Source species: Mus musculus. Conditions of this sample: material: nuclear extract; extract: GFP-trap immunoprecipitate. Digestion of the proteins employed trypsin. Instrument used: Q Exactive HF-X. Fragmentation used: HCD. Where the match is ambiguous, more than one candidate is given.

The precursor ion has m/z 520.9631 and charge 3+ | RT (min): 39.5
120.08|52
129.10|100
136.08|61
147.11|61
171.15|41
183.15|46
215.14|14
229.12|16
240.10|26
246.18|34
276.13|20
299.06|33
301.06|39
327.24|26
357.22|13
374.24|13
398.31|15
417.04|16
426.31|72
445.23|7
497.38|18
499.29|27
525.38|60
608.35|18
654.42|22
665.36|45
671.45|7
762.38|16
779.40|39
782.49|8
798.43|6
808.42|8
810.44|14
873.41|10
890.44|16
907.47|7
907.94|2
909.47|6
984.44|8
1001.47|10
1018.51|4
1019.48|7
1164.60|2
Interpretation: KVVVVEQNGSFQVK
Certainty: 0.99
Other contenders: none in contention
PTMs: none; Molecular formula: C70H117N19O21; Calculated mass: 1559.8671 Da; Share of listed intensity explained: 65%; Bonds covered: 10 of 13; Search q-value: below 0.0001; Order not shown by the fragments: K1-V3, S10-F11
Fragment annotation: 147.11 y1+ | 246.18 y2+ | 374.24 y3+ | 608.35 y5+ | 665.36 y6+ | 779.40 y7+ | 907.47 y8+ | 327.24 b3+ | 426.31 b4+ | 525.38 b5+ | 654.42 b6+ | 782.49 b7+ | 129.10 y1-H2O+ | 357.22 y3-NH3+ | 762.38 y7-NH3+ | 890.44 y8-NH3+ | 445.23 y8-H2O++ | 1018.51 y9-H2O+ | 1019.48 y9-NH3+ | 398.31 a4+ | 497.38 a5+ | 229.12 VE internal | 276.13 FQ internal | 120.08 immonium F